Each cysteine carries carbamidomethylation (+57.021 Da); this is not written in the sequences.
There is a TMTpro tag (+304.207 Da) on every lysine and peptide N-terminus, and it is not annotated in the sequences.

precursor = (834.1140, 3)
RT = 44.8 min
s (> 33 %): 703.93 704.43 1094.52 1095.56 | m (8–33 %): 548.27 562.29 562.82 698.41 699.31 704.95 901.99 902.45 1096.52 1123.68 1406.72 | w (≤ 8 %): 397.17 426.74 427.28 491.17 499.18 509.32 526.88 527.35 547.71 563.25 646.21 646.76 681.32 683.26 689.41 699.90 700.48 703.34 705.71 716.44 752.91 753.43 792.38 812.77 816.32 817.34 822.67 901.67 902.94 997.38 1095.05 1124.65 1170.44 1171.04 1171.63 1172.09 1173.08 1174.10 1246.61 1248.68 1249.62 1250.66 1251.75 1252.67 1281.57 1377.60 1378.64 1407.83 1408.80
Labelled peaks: {"703.93": "b8++", "1095.56": "a5", "1094.52": "y10", "698.41": "y6", "902.45": "b12++", "562.29": "b5++", "548.27": "y10++", "1406.72": "b8", "1123.68": "b5", "1407.83": "b8 M+1", "526.88": "b4++", "1377.60": "y13", "426.74": "b2++", "1124.65": "b5 M+1", "997.38": "y9", "752.91": "b9++"}
Hits:
1) KDEAAPADPPSDPAVQQR (prob. 90%)
Modified residues: only the fixed ones; Formula: C95[13C]14H176N26[15N]4O36; Theoretical neutral mass: 2499.3215 Da; Share of listed intensity explained: 59%; Bonds covered: 6 of 17; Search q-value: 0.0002; Observed mass: 2499.320 Da; Residues the ladder does not order: K1-D2, E3-A4, P6-D8, P10-D12, P13-R18

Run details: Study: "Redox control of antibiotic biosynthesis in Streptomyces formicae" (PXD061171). Taxon: Streptomyces formicae. Sample conditions: material: whole-cell biomass; medium: SFM agar; time: 5 days growth. Protease for the digest: trypsin. Tandem mass spectra were obtained on Orbitrap Eclipse by means of CID fragmentation. Expect fragment mass errors of up to 0.5 m/z.